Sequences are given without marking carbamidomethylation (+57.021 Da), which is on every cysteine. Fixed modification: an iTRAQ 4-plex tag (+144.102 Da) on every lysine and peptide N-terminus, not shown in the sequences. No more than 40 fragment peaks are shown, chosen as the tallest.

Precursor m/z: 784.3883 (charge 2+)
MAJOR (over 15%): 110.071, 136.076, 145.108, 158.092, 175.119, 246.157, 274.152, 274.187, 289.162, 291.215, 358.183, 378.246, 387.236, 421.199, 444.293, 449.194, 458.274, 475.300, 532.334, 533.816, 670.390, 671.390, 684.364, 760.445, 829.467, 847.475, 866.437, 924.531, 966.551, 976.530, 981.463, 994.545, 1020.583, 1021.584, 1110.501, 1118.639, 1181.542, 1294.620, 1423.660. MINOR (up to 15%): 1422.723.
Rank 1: ELAEDGYSGVEVR
Posterior probability: 99%
Other possibilities: -
PTMs: only the fixed ones
Theoretical neutral mass: 1566.7648 Da
Precursor mass error: -1.7 ppm
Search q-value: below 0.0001
Observed mass: 1566.762 Da
Peak annotations:
- y1+, 175.119
- y2+, 274.187
- y8+, 866.437
- y9+, 981.463
- y10+, 1110.501
- y11+, 1181.542
- y12+, 1294.620
- b1+, 274.152
- b2+, 387.236
- b3+, 458.274
- y1-NH3+, 158.092
- a1+, 246.157
- imm. Y, 136.076
- whole tag, 145.108

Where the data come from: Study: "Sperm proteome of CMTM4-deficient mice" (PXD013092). The specimen is from Mus musculus. The sample: material: sperm; itraq mix: Cmtm4 knockout and wild type. Proteins were subjected to digestion with trypsin. For these measurements the instrument was Q Exactive.